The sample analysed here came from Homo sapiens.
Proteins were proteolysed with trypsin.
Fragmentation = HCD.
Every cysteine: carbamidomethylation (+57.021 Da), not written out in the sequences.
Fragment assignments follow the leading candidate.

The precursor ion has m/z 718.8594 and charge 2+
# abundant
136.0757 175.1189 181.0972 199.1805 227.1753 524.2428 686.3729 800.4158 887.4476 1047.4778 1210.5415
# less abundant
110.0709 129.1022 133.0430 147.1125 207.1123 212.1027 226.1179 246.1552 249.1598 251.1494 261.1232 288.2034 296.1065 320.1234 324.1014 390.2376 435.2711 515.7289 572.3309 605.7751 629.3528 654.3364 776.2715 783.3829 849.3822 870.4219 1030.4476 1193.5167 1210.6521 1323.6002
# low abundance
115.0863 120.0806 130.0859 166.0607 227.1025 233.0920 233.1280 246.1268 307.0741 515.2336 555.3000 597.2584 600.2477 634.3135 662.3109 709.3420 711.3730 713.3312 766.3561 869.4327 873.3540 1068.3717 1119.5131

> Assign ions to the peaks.
110.0709 → immonium H
120.0806 → immonium F
133.0430 → immonium C(cam)
136.0757 → immonium Y
175.1189 → y1
199.1805 → a2
227.1753 → b2
288.2034 → y2
296.1065 → int. YC-28
324.1014 → int. YC
390.2376 → b3
435.2711 → y3
515.2336 → y9-18^2
515.7289 → y9-17^2
524.2428 → y9^2
555.3000 → y4-17
572.3309 → y4
597.2584 → y10-17^2
605.7751 → y10^2
629.3528 → y5
662.3109 → y11^2
686.3729 → y6
783.3829 → y7-17
800.4158 → y7
869.4327 → y8-18
870.4219 → y8-17
887.4476 → y8
1030.4476 → y9-17
1047.4778 → y9
1193.5167 → y10-17
1210.5415 → y10

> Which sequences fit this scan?
- LLYCSNGGHFLR, high, 99%

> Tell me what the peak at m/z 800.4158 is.
The ion y7 gives the peak at m/z 800.4158; it corresponds to the last 7 residues (NGGHFLR), charge 1+.

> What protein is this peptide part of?
Fibroblast growth factor 1 (FGF1, P05230), residues 28 to 39.

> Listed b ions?
b2 and b3.

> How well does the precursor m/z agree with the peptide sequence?
The theoretical m/z is 718.8588, which gives an error of +0.8 ppm.